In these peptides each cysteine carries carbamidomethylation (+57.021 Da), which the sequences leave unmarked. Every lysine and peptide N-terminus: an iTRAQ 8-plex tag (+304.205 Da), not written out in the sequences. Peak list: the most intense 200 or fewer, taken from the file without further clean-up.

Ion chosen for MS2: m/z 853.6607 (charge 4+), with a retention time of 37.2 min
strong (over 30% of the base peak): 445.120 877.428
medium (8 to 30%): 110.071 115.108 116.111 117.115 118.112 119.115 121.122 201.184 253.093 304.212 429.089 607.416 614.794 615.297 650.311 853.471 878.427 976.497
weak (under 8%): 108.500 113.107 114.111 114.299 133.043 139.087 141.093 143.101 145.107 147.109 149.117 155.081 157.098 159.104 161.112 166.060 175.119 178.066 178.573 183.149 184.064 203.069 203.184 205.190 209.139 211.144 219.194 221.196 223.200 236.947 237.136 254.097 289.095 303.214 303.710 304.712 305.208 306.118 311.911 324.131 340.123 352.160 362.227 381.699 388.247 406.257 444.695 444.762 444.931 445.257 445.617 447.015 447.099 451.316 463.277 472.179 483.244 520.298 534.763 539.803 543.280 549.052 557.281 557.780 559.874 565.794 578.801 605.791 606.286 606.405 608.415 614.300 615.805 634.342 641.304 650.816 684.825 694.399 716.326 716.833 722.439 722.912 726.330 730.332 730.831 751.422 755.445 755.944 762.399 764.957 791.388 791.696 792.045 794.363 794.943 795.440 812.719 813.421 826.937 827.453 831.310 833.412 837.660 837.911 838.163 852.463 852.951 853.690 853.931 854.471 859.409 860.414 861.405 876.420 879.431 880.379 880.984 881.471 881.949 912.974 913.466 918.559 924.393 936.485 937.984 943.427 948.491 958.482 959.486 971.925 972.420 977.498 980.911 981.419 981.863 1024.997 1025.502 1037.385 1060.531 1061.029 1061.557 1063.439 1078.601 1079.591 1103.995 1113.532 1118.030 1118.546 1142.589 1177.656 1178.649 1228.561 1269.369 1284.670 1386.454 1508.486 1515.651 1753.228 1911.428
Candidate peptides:
1) TGGNQDVHDACQGDSGGPLVCM(+15.99)IDKR 0.99
Precursor mass error: -2.6 ppm; Cleavages seen: 18 of 25; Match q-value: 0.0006; Source protein: Tissue-type plasminogen activator (Plat, P19637); Protein positions: 496-521; Neutral mass: 3410.614 Da; Order not shown by the fragments: G13-D14, S15-G17, P18-V20, C21-I23
Peak assignments:
- imm. H, 110.071
- reporter, 113.107
- reporter, 114.111
- reporter, 115.108
- reporter, 116.111
- reporter, 117.115
- reporter, 118.112
- reporter, 119.115
- reporter, 121.122
- imm. C(cam), 133.043
- internal GP, 155.081
- y1+, 175.119
- internal PL-CO, 183.149
- internal DS, 203.069
- internal VH-CO, 209.139
- internal PL, 211.144
- internal VH, 237.136
- internal HD, 253.093
- internal HD M+1, 254.097
- internal CQ, 289.095
- y2++, 304.212
- y2++ M+1, 304.712
- cleaved tag, 305.208
- internal HDA, 324.131
- internal DVH, 352.160
- b1+, 406.257
- b2+, 463.277
- b3+, 520.298
- b8++, 557.281
- b8++ M+1, 557.780
- b9-H2O++, 605.791
- b9-NH3++, 606.286
- y2+, 607.416
- y2+ M+1, 608.415
- b9++, 614.794
- b9++ M+1, 615.297
- b9++ M+2, 615.805
- b4+, 634.342
- b10-H2O++, 641.304
- b10++, 650.311
- b10++ M+1, 650.816
- y3+, 722.439
- b11++, 730.332
- b11++ M+1, 730.831
- b5+, 762.399
- b12++, 794.363
- y12-CH4SO++, 794.943
- y12-CH4SO++ M+1, 795.440
- y19+++, 812.719
- y12++, 826.937
- precursor-CH4SO++++, 837.660
- precursor-CH4SO++++ M+1, 837.911
- precursor-CH4SO++++ M+2, 838.163
- b6-H2O+, 859.409
- b6+, 877.428
- b6+ M+1, 878.427
- b6+ M+2, 879.431
- b14++, 880.379
- y14++, 912.974
- y14++ M+1, 913.466
- y5-CH4SO+, 918.559
- a7+, 948.491
- b7-H2O+, 958.482
- b7-H2O+ M+1, 959.486
- b17-H2O++, 971.925
- b17-H2O++ M+1, 972.420
- b7+, 976.497
- b7+ M+1, 977.498
- b17++, 980.911
- b17++ M+1, 981.419
- y6-CH4SO+, 1078.601
- y6-CH4SO+ M+1, 1079.591
- y6+, 1142.589
- y7-CH4SO+, 1177.656
- y7-CH4SO+ M+1, 1178.649
- b9+, 1228.561

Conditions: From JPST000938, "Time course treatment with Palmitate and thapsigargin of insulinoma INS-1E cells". The sample comes from Rattus rattus. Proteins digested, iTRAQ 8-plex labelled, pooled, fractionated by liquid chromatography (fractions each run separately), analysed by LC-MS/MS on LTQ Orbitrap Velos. Experimental condition: material: INS-1E insulinoma cells; strain: INS-1E. Proteolysis was carried out with trypsin. Run on LTQ Orbitrap Velos, fragmented with HCD.